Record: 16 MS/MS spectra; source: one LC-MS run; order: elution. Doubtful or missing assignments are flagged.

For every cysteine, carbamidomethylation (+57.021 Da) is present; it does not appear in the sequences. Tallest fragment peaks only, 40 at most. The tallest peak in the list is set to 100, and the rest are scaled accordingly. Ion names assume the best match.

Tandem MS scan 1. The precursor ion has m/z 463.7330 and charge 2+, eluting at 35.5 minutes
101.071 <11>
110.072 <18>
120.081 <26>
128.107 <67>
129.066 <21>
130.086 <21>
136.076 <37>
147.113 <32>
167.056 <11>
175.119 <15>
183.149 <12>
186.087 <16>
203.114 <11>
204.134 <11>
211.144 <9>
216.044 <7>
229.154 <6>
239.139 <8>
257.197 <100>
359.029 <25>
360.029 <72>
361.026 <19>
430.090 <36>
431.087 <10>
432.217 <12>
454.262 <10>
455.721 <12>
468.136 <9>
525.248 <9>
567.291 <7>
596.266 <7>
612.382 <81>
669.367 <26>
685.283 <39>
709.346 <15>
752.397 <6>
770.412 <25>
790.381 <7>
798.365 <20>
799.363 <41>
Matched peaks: immonium F (120.08), y1-NH3 (130.09), y1 (147.11), y4 (525.25), y5 (685.28), y6 (798.37)
Best hit: KICCFAK (95%)
Chemical formula: C40H67N11O10S2; Backbone bonds with an ion: 4 of 6

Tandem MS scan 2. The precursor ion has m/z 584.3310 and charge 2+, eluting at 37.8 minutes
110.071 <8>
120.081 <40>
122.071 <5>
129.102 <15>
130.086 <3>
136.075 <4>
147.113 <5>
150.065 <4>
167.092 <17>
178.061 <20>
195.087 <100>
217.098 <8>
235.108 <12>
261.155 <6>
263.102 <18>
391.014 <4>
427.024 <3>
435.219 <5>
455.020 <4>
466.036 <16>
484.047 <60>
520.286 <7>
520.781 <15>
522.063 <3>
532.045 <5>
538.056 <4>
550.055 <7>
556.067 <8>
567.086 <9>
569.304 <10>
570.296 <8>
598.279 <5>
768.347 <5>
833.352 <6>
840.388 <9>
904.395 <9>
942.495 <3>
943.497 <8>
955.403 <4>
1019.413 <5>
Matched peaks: y1-H2O (129.10), y1-NH3 (130.09), immonium Y (136.08), y1 (147.11), y2 (261.16), y9++ (520.29), y5 (569.30), y8 (942.50)
Best hit: KPPYIPPNNK (90%)
Chemical formula: C55H86N14O14; Backbone bonds with an ion: 5 of 9

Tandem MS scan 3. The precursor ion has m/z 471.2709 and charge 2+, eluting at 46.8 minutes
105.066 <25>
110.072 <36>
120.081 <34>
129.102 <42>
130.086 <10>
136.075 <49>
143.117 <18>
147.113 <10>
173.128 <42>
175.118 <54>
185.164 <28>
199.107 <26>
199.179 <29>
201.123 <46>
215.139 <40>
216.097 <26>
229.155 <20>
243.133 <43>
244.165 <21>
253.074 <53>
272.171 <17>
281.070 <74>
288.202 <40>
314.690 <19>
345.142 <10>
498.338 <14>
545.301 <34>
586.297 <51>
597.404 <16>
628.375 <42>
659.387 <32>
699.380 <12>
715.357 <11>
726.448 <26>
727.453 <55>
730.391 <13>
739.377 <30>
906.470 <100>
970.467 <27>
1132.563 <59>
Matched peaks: y1 (175.12), b2 (216.10), y2 (272.17), b3 (345.14), y4 (498.34), y5 (597.40), y6 (726.45)
Best hit: SQEVLIPR (90%)
Chemical formula: C41H72N12O13; Backbone bonds with an ion: 5 of 7

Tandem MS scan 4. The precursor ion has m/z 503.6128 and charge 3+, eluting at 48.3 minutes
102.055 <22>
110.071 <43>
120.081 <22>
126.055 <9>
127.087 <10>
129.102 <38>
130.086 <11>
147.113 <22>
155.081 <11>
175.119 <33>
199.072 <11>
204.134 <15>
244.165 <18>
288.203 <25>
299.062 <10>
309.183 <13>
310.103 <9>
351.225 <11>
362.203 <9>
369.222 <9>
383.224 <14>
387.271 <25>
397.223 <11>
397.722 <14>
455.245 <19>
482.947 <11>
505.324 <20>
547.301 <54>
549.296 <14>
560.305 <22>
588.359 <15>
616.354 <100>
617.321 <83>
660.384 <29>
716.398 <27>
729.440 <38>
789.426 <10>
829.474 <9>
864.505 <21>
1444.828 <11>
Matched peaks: immonium H (110.07), y1-H2O (129.10), y1-NH3 (130.09), y1 (147.11), y2 (204.13), y4 (362.20), b7++ (397.22), y6 (560.31), b6-CH4SO (616.35), y7 (617.32), y8 (716.40), b7-CH4SO (729.44), y9 (829.47)
Best hit: HGKPIM[+15.9949]LVGPTGTGK (99%)
Chemical formula: C66H113N19O19S; Backbone bonds with an ion: 7 of 14
Looks chimeric with: ESELCVIR (2+), giving y1 (175.12), y2 (288.20), y3 (387.27), y4 (547.30), y5 (660.38), y6 (789.43)

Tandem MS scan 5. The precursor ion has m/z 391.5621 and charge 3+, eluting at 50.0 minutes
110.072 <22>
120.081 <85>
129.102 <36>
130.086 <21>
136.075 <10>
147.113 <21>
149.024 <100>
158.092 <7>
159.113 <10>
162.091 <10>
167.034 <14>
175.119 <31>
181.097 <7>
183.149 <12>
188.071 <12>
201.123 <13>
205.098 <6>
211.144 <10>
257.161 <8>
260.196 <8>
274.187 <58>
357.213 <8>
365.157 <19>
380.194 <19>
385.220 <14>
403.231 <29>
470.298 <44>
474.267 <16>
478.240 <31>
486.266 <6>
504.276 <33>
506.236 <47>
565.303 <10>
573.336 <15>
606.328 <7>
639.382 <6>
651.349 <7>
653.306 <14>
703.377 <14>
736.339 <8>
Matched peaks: y1-H2O (129.10), y1-NH3 (130.09), y1 (147.11), y2 (260.20), b3 (357.21), b4 (470.30), y5 (606.33), y6-CH4SO (639.38), y6 (703.38)
Best hit: KIDLPM[+15.9949]QALK (90%)
Chemical formula: C52H93N13O15S; Backbone bonds with an ion: 5 of 9

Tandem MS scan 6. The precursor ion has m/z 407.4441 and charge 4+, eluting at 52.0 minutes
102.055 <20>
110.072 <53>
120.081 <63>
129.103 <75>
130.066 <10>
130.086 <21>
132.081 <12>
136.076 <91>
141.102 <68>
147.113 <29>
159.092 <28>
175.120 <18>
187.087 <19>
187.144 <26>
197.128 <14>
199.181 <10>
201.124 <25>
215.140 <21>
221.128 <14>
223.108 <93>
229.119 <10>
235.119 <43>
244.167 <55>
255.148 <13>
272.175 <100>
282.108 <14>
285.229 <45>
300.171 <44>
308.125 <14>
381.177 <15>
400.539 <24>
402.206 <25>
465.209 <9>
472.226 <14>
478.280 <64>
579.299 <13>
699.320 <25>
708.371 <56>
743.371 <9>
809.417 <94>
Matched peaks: immonium H (110.07), immonium F (120.08), y1-H2O (129.10), y1-NH3 (130.09), immonium Y (136.08), y1 (147.11), a2 (223.11), b3 (308.13), y5 (579.30)
Best hit: SYGLDTTFYHSAHK (60%)

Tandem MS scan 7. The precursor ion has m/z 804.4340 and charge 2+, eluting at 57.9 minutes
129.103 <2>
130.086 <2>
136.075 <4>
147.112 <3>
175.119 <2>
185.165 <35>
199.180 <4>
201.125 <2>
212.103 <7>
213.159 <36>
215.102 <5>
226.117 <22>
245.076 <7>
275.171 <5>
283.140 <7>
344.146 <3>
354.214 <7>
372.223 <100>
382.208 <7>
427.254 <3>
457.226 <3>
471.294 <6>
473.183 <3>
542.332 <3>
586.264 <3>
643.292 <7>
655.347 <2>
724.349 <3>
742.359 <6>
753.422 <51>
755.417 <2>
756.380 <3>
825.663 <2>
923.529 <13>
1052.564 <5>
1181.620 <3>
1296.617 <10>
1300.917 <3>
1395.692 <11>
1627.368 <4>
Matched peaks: y1-H2O (129.10), y1-NH3 (130.09), y1 (147.11), a2 (185.17), int. PN (212.10), b2 (213.16), int. VD (215.10), int. PQ (226.12), int. DE (245.08), y2 (275.17), int. PNA (283.14), int. VDE (344.15), y3-H2O (354.21), y3 (372.22), int. GLPN (382.21), b4 (427.25), y4 (471.29), int. VDEE (473.18), y5 (542.33), b7-H2O (724.35), b7 (742.36), y7 (753.42), y9 (923.53), y10 (1052.56), y11 (1181.62), y13 (1395.69)
Best hit: IVVDEEGLPNAVPQK (99%)
Chemical formula: C71H118N18O24; Backbone bonds with an ion: 11 of 14

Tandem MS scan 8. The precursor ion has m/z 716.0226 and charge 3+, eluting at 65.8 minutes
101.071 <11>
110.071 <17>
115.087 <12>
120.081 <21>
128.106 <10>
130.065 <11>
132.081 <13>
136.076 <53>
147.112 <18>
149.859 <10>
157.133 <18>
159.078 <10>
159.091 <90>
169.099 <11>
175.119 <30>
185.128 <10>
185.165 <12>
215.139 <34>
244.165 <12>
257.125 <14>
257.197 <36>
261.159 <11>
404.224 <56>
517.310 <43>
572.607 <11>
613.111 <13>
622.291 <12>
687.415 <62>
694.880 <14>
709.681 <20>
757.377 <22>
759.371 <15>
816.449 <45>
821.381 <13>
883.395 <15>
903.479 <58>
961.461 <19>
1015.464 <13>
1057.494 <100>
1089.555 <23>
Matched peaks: immonium Q (101.07), int. SA (159.08), immonium W (159.09), y1 (175.12), int. LT (215.14), y4 (404.22), y5 (517.31), b11++ (622.29), y7 (687.42), b7 (757.38), y8 (816.45), y9 (903.48), b10 (1057.49), y10 (1089.56)
Best hit: RPLTSSDDGQWSEGLISAAR (90%)
Chemical formula: C90H144N28O33; Backbone bonds with an ion: 8 of 19

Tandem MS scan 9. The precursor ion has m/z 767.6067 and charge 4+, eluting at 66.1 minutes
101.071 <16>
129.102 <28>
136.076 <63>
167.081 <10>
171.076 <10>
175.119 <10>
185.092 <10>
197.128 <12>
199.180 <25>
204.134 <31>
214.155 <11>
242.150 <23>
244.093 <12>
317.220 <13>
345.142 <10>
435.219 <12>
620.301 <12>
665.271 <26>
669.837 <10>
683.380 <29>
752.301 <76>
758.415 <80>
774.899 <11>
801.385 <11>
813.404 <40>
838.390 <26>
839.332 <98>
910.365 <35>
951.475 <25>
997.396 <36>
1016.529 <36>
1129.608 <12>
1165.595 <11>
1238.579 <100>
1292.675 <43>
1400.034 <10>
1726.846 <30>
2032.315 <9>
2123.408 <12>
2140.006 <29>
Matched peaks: immonium Q (101.07), y1-H2O (129.10), b2 (244.09), y5 (435.22), y7 (665.27), y8 (752.30), b14++ (813.40), y9 (839.33), y10 (910.37), y11 (997.40), b15 (1726.85), b19-H2O (2140.01)
Best hit: DQKETDMLLSHTLLTQDTSASSDDSGGSK (90%)
Chemical formula: C123H203N35O54S; Backbone bonds with an ion: 9 of 28

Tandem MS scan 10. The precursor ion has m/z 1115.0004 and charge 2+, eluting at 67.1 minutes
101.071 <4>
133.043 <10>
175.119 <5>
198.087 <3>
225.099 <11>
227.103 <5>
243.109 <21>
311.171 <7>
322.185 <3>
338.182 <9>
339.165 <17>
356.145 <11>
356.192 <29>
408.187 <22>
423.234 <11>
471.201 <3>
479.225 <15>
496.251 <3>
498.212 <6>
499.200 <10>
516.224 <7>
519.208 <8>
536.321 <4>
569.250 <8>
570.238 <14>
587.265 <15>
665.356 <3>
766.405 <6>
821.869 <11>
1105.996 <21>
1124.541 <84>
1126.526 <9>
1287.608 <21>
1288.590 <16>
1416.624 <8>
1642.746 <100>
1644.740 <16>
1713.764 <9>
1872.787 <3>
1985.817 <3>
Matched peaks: a1 (101.07), immonium C(cam) (133.04), y1 (175.12), b2-H2O (225.10), int. PE (227.10), b2 (243.11), y2 (322.19), b3-H2O (338.18), b3-NH3 (339.17), int. PEE (356.15), b3 (356.19), y3 (423.23), b4-H2O (498.21), b4-NH3 (499.20), b4 (516.22), int. PEEY (519.21), y4 (536.32), b5-H2O (569.25), b5-NH3 (570.24), b5 (587.27), y5 (665.36), y6 (766.41), y13++ (821.87), precursor-H2O++ (1106.00), y9 (1124.54), y10 (1287.61), y11 (1416.62), y13 (1642.75), y14 (1713.76)
Best hit: QNLCAPEEYPTCTEITFR (99%)
Chemical formula: C95H145N25O33S2; Backbone bonds with an ion: 13 of 17

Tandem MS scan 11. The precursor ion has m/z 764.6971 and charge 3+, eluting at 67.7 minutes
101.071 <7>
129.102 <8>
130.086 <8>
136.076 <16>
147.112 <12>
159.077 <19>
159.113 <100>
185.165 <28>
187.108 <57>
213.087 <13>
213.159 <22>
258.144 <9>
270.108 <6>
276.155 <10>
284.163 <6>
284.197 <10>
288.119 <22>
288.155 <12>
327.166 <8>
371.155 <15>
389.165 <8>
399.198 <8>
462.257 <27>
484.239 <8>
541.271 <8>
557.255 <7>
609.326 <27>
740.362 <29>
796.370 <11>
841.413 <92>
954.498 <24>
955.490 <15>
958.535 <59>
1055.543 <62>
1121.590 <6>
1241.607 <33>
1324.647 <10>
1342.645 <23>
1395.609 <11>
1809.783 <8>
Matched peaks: immonium Q (101.07), y1-H2O (129.10), y1-NH3 (130.09), y1 (147.11), a2 (185.17), y2-NH3 (187.11), b2 (213.16), b3 (284.20), y14++ (796.37), y12 (1395.61), y16 (1809.78)
Best hit: VLAAQMSPVSPHFLCM[+15.9949]SESGK (90%)
Chemical formula: C98H158N26O31S3; Backbone bonds with an ion: 6 of 20
Looks chimeric with: SVTGETITMFSVEK (2+), giving y2 (276.16), b3 (288.16), y4 (462.26), y5 (609.33), y6 (740.36), y7 (841.41), y8 (954.50), y9 (1055.54), y11 (1241.61)

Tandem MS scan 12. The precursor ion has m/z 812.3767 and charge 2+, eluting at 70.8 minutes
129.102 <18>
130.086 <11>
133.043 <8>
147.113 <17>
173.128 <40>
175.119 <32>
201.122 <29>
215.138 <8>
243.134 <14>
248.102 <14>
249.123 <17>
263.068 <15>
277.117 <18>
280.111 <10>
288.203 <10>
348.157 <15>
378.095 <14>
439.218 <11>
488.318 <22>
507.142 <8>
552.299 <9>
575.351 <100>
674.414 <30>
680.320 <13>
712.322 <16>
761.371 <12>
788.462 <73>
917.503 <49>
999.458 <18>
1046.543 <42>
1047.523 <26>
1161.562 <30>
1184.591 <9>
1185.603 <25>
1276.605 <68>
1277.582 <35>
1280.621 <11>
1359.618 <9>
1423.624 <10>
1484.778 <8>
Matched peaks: a2 (173.13), y1 (175.12), b2 (201.12), int. M[+15.9949]D (263.07), y2 (288.20), b3 (348.16), int. M[+15.9949]DD (378.10), y4 (488.32), y5 (575.35), y6 (674.41), y12-CH4SO++ (680.32), y12++ (712.32), y7 (788.46), y8 (917.50), y9 (1046.54), y10 (1161.56), y11 (1276.61), y12 (1423.62)
Best hit: SLM[+15.9949]DDEENVSSLLR (99%)
Chemical formula: C65H110N18O28S; Backbone bonds with an ion: 11 of 13

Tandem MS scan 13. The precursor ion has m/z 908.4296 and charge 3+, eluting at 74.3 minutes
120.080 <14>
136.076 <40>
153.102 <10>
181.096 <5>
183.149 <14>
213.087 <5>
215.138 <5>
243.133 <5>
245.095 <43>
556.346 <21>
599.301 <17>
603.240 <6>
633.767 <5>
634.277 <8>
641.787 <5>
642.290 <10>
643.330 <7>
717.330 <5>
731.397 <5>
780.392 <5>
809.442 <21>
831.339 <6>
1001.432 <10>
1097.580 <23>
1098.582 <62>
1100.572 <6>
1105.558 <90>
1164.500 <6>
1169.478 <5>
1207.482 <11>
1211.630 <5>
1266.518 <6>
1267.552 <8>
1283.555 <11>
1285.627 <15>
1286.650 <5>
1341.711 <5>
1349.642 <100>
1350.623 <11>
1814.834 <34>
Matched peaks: immonium Y (136.08), y6 (731.40), y13++ (780.39), b7 (831.34), b9 (1001.43), y9 (1105.56), b10 (1164.50), y11 (1349.64)
Best hit: QIEESDEIGYPLPM[+15.9949]PNYTVVEQR (90%)
Chemical formula: C119H183N29O42S; Backbone bonds with an ion: 6 of 22

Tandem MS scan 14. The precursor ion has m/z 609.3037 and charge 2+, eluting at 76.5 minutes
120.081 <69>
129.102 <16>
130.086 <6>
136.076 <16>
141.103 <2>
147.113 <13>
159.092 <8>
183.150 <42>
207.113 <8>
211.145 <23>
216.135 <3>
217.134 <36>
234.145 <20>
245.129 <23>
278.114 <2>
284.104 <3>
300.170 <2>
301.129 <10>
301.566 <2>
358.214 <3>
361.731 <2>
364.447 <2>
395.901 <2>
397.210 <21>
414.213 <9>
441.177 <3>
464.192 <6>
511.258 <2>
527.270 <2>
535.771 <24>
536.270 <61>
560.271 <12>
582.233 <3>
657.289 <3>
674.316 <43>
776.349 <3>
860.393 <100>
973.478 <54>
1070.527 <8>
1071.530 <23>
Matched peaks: immonium F (120.08), y1-H2O (129.10), y1-NH3 (130.09), immonium Y (136.08), y1 (147.11), immonium W (159.09), int. PL-CO (183.15), int. PL (211.15), y2-H2O (216.14), a2 (217.13), y2 (234.15), b2 (245.13), int. NY (278.11), int. LW (300.17), int. WN (301.13), b3 (358.21), y3 (397.21), int. LWN (414.21), int. NYY (441.18), int. WNY (464.19), y8++ (535.77), y4 (560.27), y5-NH3 (657.29), y5 (674.32), y6 (860.39), y7 (973.48), y8 (1070.53)
Best hit: FPLWNYYSK (99%)
Chemical formula: C62H80N12O14; Backbone bonds with an ion: 8 of 8

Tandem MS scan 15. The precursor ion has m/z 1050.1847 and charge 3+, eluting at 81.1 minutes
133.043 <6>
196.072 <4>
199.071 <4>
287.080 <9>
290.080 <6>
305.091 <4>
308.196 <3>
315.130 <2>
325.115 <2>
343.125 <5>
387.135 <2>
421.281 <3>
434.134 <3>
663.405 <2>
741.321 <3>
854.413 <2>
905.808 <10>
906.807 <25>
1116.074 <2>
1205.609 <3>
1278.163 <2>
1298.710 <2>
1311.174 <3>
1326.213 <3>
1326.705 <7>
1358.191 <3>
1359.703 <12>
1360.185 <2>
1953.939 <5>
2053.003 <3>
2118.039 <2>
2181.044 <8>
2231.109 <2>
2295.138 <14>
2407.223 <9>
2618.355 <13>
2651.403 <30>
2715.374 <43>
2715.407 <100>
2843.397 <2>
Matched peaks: immonium C(cam) (133.04), b3-H2O (287.08), int. CE (290.08), b3 (305.09), int. PPI (308.20), int. CEP (387.14), int. PPII (421.28), b4 (434.13), int. PPIILE (663.41), b7 (741.32), b8 (854.41), y11 (1298.71), y17 (1953.94), y18 (2053.00), y19-CH4SO (2118.04), y20 (2295.14), y23 (2618.36), y24-CH4SO (2651.40), y24 (2715.41)
Best hit: GSCEPPIILEVSYCGTSPEERPILM[+15.9949]LGK (90%)
Chemical formula: C136H222N34O45S3; Backbone bonds with an ion: 8 of 27

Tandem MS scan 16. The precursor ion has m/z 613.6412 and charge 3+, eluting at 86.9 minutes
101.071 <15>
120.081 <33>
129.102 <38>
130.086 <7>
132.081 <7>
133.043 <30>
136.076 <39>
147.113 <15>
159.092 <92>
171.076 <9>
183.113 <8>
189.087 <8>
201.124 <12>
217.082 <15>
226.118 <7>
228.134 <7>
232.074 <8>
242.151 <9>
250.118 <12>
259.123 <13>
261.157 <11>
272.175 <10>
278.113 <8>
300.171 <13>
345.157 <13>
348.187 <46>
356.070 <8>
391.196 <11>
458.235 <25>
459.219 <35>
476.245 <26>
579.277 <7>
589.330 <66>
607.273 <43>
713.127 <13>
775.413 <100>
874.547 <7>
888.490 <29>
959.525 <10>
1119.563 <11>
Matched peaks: immonium Q (101.07), y1-H2O (129.10), y1-NH3 (130.09), immonium C(cam) (133.04), immonium Y (136.08), y1 (147.11), immonium W (159.09), a2 (189.09), b2 (217.08), int. LN (228.13), int. CA (232.07), int. LQ (242.15), int. NY-CO (250.12), y2 (261.16), int. LW-CO (272.18), int. NY (278.11), int. LW (300.17), int. ICA (345.16), y3 (348.19), int. LNY (391.20), y4-H2O (458.24), y4-NH3 (459.22), y4 (476.25), a5 (579.28), y5 (589.33), b5 (607.27), y6 (775.41), y7 (888.49), y8 (959.53), y9 (1119.56)
Best hit: TDLNYICALWLQSNK (99%)
Chemical formula: C82H127N21O25S; Backbone bonds with an ion: 11 of 14

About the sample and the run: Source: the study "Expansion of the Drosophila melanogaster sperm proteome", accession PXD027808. The sample material stems from Drosophila melanogaster. Recorded for this sample: strain: w1118; material: sperm from seminal vesicles; time: 7 days old; medium: cornmeal medium. Protein cleavage by trypsin. MS used: Q Exactive.